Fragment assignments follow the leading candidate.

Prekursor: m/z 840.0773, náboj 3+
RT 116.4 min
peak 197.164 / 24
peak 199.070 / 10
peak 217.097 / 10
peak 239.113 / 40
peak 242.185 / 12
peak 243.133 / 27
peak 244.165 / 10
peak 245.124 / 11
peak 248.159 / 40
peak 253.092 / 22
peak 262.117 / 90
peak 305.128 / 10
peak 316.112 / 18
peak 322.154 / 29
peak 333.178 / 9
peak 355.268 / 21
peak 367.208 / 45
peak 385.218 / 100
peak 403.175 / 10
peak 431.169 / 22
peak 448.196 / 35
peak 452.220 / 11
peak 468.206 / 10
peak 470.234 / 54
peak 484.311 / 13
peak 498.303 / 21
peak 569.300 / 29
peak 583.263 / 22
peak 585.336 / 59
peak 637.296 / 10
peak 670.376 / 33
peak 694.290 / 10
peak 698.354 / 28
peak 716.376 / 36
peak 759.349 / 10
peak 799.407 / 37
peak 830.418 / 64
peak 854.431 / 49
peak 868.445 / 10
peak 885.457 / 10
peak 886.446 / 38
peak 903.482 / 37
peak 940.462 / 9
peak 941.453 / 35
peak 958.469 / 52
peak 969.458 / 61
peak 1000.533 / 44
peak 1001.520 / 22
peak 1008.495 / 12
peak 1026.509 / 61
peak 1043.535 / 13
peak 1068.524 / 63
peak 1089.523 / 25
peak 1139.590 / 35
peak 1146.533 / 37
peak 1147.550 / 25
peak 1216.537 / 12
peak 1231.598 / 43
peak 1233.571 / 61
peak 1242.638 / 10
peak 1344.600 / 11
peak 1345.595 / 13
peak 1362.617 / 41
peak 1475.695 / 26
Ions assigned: 248.159 (y2); 385.218 (y3); 498.303 (y4); 585.336 (y5); 716.376 (y6); 830.418 (y7); 958.469 (y8); 1089.523 (y9); 1146.533 (y10); 1233.571 (y11); 1362.617 (y12); 1475.695 (y13); 242.185 (b2); 355.268 (b3); 484.311 (b4); 670.376 (b6); 799.407 (b7); 886.446 (b8); 1043.535 (b9); 367.208 (y3-H2O); 940.462 (y8-H2O); 941.453 (y8-NH3); 1216.537 (y11-NH3); 1344.600 (y12-H2O); 1345.595 (y12-NH3); 868.445 (b8-H2O); 1026.509 (b9-NH3); 1139.590 (b10-NH3); 239.113 (internal HT); 243.133 (internal LE); 245.124 (internal SR(cit)); 316.112 (internal EGE); 431.169 (internal GMQN)
Possible peptides:
#1 KLLEGEESR(cit)LESGMQNMSIHTK 99%
Modified residues: citrullination on R9; Chemical formula: C104H176N30O38S2; Precursor error: -4.1 ppm; Bonds covered: 18 of 21; Protein: Keratin, type II cytoskeletal 8 (KRT8, P05787); Location: 393-414; Species: Homo sapiens; Residues the ladder does not order: K1-L2, G5-E6, T21-K22

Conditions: Sampled organism(s): Homo sapiens. Sample details: material: colon mucosa biopsy; clinical group: rheumatoid arthritis, gastrointestinal healthy; method: label-free LC-MS/MS, Q Exactive Plus, positive DDA. Digestion: trypsin. The technique used to fragment the peptides was HCD.